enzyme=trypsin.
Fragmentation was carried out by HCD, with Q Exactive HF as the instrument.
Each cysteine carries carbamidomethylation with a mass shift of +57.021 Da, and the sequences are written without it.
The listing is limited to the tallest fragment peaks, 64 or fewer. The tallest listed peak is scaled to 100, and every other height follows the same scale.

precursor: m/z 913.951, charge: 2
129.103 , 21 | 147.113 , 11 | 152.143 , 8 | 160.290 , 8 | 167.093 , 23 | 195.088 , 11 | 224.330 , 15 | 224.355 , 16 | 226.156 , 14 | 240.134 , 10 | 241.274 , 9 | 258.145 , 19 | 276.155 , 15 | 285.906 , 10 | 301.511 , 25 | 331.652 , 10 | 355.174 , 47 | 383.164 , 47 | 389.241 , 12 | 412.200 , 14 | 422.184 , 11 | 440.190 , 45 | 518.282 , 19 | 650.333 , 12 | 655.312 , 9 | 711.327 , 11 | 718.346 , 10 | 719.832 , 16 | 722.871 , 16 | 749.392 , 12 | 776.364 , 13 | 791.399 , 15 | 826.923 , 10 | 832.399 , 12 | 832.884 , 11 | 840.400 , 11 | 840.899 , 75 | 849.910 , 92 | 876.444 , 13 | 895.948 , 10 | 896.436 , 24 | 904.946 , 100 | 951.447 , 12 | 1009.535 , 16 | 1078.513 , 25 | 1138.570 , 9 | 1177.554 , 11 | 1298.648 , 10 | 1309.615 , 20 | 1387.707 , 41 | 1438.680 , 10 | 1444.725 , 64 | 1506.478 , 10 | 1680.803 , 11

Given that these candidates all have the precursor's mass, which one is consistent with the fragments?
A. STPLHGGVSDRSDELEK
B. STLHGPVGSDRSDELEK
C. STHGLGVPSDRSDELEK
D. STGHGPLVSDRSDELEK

Final answer: D, STGHGPLVSDRSDELEK. Match counts for b and y ions: 17 for A, 15 for B, 18 for C and 23 for D.

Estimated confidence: 99%
Peak assignments: 147.113: y1+; 276.155: y2+; 389.241: y3+; 518.282: y4+; 876.444: y7+; 1078.513: y9+; 1177.554: y10+; 1387.707: y12+; 1444.725: y13+; 722.871: y13++; 791.399: y14++; 383.164: b4+; 440.190: b5+; 650.333: b7+; 749.392: b8+; 951.447: b10+; 1309.615: b13+; 655.312: b13++; 1438.680: b14+; 719.832: b14++; 776.364: b15++; 1680.803: b16+; 840.899: b16++; 129.103: y1-H2O+; 258.145: y2-H2O+; 422.184: b5-H2O+; 711.327: b14-NH3++; 355.174: a4+; 904.946: p-H2O++; 167.093: internal-GH-CO; 195.088: internal-GH